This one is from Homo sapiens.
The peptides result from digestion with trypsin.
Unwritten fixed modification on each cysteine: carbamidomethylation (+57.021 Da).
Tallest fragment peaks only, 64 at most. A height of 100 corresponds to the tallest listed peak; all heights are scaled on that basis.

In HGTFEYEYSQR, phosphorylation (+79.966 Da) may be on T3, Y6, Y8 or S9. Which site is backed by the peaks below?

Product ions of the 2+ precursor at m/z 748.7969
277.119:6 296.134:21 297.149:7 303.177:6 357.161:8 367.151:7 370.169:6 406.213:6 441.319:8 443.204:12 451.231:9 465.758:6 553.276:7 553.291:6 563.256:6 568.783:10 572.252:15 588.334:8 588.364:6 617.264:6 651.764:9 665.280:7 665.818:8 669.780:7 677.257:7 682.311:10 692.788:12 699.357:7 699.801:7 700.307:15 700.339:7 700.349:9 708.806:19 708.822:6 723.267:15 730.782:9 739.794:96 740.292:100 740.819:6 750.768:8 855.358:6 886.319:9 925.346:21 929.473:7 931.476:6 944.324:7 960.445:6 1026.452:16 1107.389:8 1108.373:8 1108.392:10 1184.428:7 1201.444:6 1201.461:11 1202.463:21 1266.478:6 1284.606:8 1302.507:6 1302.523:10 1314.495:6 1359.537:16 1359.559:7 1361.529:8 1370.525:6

The site is Y6, and the peptide is written HGTFEY[Phospho]EYSQR. Judged by y4 at 553.276, y5 at 682.311 and b7 at 944.324, the fit is to Y6 and not to Y8. Evidence: b3 at 296.134, b5 at 572.252 and y6 at 925.346. Fits Y6. Does not fit T3. Ion evidence (y5 at 682.311, b7 at 944.324 and b8 at 1107.389) fits Y6, not S9.

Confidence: 99%
Matched peaks:
740.292 → precursor-NH3++
739.794 → precursor-H2O++
296.134 → b3
925.346 → y6
1359.537 → y10
572.252 → b5
443.204 → b4
1201.461 → y8
1108.392 → b8 13C
682.311 → y5
651.764 → y9++
1107.389 → b8
1184.428 → y8-NH3
944.324 → b7
665.280 → y5-NH3
699.801 → precursor-H3PO4++
553.276 → y4
303.177 → y2
1302.507 → y9
277.119 → int. FE